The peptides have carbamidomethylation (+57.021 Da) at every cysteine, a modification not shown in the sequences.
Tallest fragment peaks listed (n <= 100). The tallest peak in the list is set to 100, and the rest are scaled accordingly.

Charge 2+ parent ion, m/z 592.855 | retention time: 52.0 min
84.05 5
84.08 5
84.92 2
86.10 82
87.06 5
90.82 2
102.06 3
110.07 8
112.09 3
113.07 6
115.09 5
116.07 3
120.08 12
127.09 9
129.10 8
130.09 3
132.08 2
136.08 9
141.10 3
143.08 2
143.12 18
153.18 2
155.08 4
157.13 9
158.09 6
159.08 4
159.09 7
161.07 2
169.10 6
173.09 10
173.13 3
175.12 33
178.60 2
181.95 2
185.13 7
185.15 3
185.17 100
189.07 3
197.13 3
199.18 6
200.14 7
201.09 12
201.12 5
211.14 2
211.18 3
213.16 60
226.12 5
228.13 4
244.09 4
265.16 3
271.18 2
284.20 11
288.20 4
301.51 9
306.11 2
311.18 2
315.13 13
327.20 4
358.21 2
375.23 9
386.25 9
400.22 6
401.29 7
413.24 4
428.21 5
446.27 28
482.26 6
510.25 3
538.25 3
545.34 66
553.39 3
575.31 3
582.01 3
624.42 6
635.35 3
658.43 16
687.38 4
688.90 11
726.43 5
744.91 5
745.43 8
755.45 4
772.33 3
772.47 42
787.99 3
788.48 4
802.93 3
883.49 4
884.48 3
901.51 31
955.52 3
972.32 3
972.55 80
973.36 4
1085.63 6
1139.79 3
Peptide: VLAENIVASLR [firm]
Modifications: none | Calculated mass: 1183.6925 Da | Precursor neutral mass: 1183.695 Da | Stretches of unproven order: none
Labelled peaks:
175.12  y1+
288.20  y2+
375.23  y3+
446.27  y4+
545.34  y5+
658.43  y6+
772.47  y7+
901.51  y8+
972.55  y9+
1085.63  y10+
213.16  b2+
284.20  b3+
413.24  b4+
158.09  y1-NH3+
271.18  y2-NH3+
358.21  y3-NH3+
755.45  y7-NH3+
883.49  y8-H2O+
884.48  y8-NH3+
955.52  y9-NH3+
510.25  b5-NH3+
185.17  a2+
157.13  LA-CO internal
159.08  AS internal
173.09  AE-CO internal
173.13  SL-CO internal
185.13  LA internal
200.14  NI-CO internal
201.09  AE internal
201.12  SL internal
228.13  NI internal
244.09  EN internal
315.13  AEN internal
327.20  NIV internal
84.05  immonium E-H2O
86.10  immonium L/I
87.06  immonium N
102.06  immonium E
112.09  immonium R-NH3

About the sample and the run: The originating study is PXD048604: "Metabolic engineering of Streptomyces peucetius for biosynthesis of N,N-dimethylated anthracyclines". The sample was taken from Streptomyces peucetius subsp. caesius. Cleaved with trypsin. Acquisition details: instrument Q Exactive HF, fragmentation HCD.